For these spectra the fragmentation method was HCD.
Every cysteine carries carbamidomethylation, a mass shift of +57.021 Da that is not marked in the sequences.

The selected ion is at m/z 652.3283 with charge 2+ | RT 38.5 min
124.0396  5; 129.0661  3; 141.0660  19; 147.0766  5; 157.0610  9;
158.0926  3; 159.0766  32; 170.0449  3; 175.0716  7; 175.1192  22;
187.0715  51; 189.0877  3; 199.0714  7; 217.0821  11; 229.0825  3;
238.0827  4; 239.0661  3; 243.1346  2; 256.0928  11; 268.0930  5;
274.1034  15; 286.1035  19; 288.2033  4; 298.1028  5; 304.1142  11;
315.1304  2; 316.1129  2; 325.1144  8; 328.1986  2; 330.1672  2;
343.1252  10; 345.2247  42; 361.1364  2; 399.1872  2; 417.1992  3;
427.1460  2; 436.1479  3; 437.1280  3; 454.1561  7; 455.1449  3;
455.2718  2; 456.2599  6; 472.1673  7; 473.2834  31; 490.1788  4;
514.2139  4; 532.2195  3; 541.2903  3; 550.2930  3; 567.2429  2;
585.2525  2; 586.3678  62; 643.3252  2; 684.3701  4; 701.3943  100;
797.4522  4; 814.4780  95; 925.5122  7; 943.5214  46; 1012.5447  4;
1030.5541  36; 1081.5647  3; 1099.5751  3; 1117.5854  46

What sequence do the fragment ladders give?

The precursor at m/z 652.3283, charge 2+, has a neutral mass of 1302.642 Da.

From a start of water plus a proton (19.018), the y ions read from the C-terminal end:
y1 175.1192: +156.1014 = R
y2 288.2033: +113.0841 = L/I
y3 345.2247: +57.0214 = G
y4 473.2834: +128.0587 = Q
y5 586.3678: +113.0844 = L/I
y6 701.3943: +115.0265 = D
y7 814.4780: +113.0837 = L/I
y8 943.5214: +129.0434 = E
y9 1030.5541: +87.0327 = S
y10 1117.5854: +87.0313 = S
The last y ion falls 186.06 short of MH+, which corresponds to a gap (could be W, or A + D, or E + G, in either order)

b series, reading in from the N-terminus, initial value a proton (1.007):
b? 187.0715: +186.0642 = a gap (could be W, or A + D, or E + G, in either order)
b? 274.1034: +87.0319 = S
b? 361.1364: +87.0330 = S
b? 490.1788: +129.0424 = E

Sequence with mass gaps: [186.0642 Da]SSELDLQGLR. L is written for L/I.

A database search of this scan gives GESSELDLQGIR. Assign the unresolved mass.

The gap of 186.0642 is GE, calculated 186.064.
The peptide's calculated mass is 1302.642 Da.

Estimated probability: 0.99
Ion assignments: 147.0766: int SS-CO | 157.0610: int SS-H2O | 158.0926: y1-NH3 | 159.0766: a2 | 175.0716: int SS | 175.1192: y1 | 187.0715: b2 | 189.0877: int ES-CO | 199.0714: int ES-H2O | 217.0821: int ES | 243.1346: int EL | 256.0928: b3-H2O | 274.1034: b3 | 286.1035: int ESS-H2O | 288.2033: y2 | 304.1142: int ESS | 328.1986: y3-NH3 | 330.1672: int SEL | 343.1252: b4-H2O | 345.2247: y3 | 361.1364: b4 | 417.1992: int SSEL | 455.2718: y4-H2O | 456.2599: y4-NH3 | 472.1673: b5-H2O | 473.2834: y4 | 490.1788: b5 | 550.2930: y10-H2O++ | 585.2525: b6-H2O | 586.3678: y5 | 643.3252: prec-H2O++ | 684.3701: y6-NH3 | 701.3943: y6 | 797.4522: y7-NH3 | 814.4780: y7 | 925.5122: y8-H2O | 943.5214: y8 | 1012.5447: y9-H2O | 1030.5541: y9 | 1099.5751: y10-H2O | 1117.5854: y10